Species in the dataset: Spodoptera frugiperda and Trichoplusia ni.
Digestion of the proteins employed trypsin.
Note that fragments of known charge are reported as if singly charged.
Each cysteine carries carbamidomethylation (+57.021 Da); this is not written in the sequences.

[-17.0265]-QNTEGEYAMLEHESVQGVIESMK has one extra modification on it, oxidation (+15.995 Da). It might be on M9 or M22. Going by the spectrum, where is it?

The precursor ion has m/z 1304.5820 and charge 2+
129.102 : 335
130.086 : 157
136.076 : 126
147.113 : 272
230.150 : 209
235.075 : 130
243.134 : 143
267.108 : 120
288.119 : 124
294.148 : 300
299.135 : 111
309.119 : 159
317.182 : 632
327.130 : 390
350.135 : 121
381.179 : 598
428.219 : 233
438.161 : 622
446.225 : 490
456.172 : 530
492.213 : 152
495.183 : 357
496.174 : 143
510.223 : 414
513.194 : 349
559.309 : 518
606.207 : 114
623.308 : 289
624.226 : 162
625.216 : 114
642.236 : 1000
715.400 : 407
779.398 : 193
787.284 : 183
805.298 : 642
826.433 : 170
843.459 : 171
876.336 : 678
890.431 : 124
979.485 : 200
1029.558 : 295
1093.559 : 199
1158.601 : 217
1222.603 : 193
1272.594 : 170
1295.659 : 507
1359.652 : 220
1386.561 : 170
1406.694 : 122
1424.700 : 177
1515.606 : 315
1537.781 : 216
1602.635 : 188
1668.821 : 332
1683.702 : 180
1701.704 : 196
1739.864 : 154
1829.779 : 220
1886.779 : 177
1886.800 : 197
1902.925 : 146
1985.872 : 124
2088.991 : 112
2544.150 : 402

With the modification on M22 there is a fit to y3+ at 381.179, y4+ at 510.223 and b13+ at 1515.606; with it on M9 there is not. The modification is located at M22, i.e. [-17.0265]-QNTEGEYAMLEHESVQGVIESM[+15.9949]K.

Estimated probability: 0.99
Ions assigned: y1-H2O+ = 129.102, y1-NH3+ = 130.086, imm. Y = 136.076, y1+ = 147.113, y2-CH4SO+ = 230.150, int SM[+15.9949] = 235.075, int LE = 243.134, int EH = 267.108, int TEG = 288.119, y2+ = 294.148, a3+ = 299.135, b3-H2O+ = 309.119, y3-CH4SO+ = 317.182, b3+ = 327.130, int GEY = 350.135, y3+ = 381.179, b4-H2O+ = 438.161, y4-CH4SO+ = 446.225, b4+ = 456.172, y4-H2O+ = 492.213, b5-H2O+ = 495.183, y4+ = 510.223, b5+ = 513.194, y5-CH4SO+ = 559.309, y5+ = 623.308, b6-H2O+ = 624.226, b6+ = 642.236, y7-CH4SO+ = 715.400, y7+ = 779.398, b7-H2O+ = 787.284, b7+ = 805.298, y8-CH4SO+ = 843.459, b8+ = 876.336, y8-NH3+ = 890.431, y10-CH4SO+ = 1029.558, y10+ = 1093.559, y11-CH4SO+ = 1158.601, y11+ = 1222.603, y12-CH4SO+ = 1295.659, y12+ = 1359.652, b12+ = 1386.561, y13-CH4SO+ = 1424.700, b13+ = 1515.606, y14-CH4SO+ = 1537.781, b14+ = 1602.635, y15-CH4SO+ = 1668.821, b15-H2O+ = 1683.702, b15+ = 1701.704, y16-CH4SO+ = 1739.864, b16+ = 1829.779, b17+ = 1886.779, y17-CH4SO+ = 1902.925, y19-CH4SO+ = 2088.991